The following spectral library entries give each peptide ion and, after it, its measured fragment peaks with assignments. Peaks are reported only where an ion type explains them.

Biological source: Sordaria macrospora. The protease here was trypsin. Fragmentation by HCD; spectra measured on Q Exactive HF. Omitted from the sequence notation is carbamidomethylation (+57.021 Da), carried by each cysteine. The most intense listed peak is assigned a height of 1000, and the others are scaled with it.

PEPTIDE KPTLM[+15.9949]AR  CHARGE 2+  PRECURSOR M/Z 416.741
70.066 / 231 <immonium P>
84.082 / 1000 <immonium K-NH3>
86.097 / 19 <immonium L/I>
101.108 / 24 <a1>
175.120 / 25 <y1>
209.129 / 31 <b2-NH3>
226.156 / 56 <b2>
329.195 / 17 <y3-CH4SO>
352.692 / 23 <y6++>
442.280 / 36 <y4-CH4SO>
506.275 / 20 <y4>
543.326 / 92 <y5-CH4SO>
607.325 / 82 <y5>
640.380 / 294 <y6-CH4SO>
704.379 / 127 <y6>
Assignment confidence: 0.99

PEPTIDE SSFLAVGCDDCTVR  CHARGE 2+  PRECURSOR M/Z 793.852
120.082 / 1000 <immonium F>
304.128 / 569 <b3-H2O>
322.139 / 251 <b3>
535.267 / 256 <y4>
650.297 / 164 <y5>
925.340 / 158 <y7>
982.363 / 826 <y8>
1081.429 / 430 <y9>
1152.478 / 263 <y10>
Assignment confidence: 0.99

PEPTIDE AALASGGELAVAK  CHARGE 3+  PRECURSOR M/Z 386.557
84.045 / 121 <immonium E-H2O>
84.082 / 230 <immonium K-NH3>
86.097 / 1000 <immonium L/I>
102.056 / 122 <immonium E>
115.087 / 166 <a2>
129.103 / 386 <y1-H2O>
130.087 / 183 <y1-NH3>
143.082 / 104 <b2>
143.119 / 106 <AV-CO internal>
145.061 / 22 <SG internal>
147.113 / 270 <y1>
157.134 / 200 <AL-CO internal>
159.077 / 34 <AS internal>
171.113 / 107 <AV internal>
185.129 / 131 <AL internal>
187.071 / 56 <GE internal>
200.140 / 116 <y2-H2O>
201.124 / 97 <y2-NH3>
215.139 / 19 <EL-CO internal>
218.151 / 413 <y2>
243.133 / 22 <EL internal>
244.092 / 22 <GGE internal>
256.165 / 96 <b3>
273.121 / 18 <ASGG internal>
284.197 / 26 <LAV internal>
300.155 / 21 <GEL internal>
317.218 / 188 <y3>
327.204 / 19 <b4>
331.125 / 21 <SGGE internal>
388.259 / 220 <y4>
396.226 / 19 <b5-H2O>
501.343 / 139 <y5>
744.416 / 18 <y8>
Assignment confidence: 0.99